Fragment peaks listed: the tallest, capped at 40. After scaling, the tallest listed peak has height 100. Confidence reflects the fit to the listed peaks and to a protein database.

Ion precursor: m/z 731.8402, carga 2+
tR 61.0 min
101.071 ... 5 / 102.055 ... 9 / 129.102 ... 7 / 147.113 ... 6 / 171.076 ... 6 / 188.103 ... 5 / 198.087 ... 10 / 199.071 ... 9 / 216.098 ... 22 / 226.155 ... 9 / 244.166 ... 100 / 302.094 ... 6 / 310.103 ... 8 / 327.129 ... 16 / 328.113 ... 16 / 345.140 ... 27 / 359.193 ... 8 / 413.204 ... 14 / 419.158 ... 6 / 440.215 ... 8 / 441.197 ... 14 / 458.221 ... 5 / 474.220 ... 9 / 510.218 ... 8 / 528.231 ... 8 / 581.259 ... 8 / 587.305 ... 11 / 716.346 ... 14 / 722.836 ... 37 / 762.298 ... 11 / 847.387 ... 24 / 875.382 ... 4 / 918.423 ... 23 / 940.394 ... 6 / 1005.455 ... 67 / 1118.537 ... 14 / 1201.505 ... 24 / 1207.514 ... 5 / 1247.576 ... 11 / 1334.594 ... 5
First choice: QSEISAMEIDDPK [firm, 99%]
Modifications: none; Calculated mass: 1461.6657 Da; Cleavages seen: 11 of 12; Taxon: Arabidopsis thaliana; Precursor neutral mass: 1461.666 Da
Peaks accounted for:
- 101.071: a1
- 102.055: imm. E
- 129.102: y1-H2O
- 147.113: y1
- 188.103: a2
- 198.087: b2-H2O
- 199.071: b2-NH3
- 216.098: b2
- 226.155: y2-H2O
- 244.166: y2
- 327.129: b3-H2O
- 328.113: b3-NH3
- 345.140: b3
- 359.193: y3
- 419.158: int. SAME
- 440.215: b4-H2O
- 441.197: b4-NH3
- 458.221: b4
- 474.220: y4
- 528.231: b5-NH3
- 587.305: y5
- 716.346: y6
- 722.836: precursor-H2O²⁺
- 847.387: y7
- 918.423: y8
- 1005.455: y9
- 1118.537: y10
- 1201.505: b11-H2O
- 1247.576: y11

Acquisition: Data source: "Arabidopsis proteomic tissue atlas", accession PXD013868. Sample origin: Arabidopsis thaliana. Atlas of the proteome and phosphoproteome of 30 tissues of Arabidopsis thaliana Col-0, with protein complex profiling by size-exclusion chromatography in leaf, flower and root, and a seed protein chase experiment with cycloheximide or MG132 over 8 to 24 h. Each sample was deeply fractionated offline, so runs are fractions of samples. Proteolytic enzyme: trypsin. Instrument and fragmentation method: Q Exactive HF, HCD.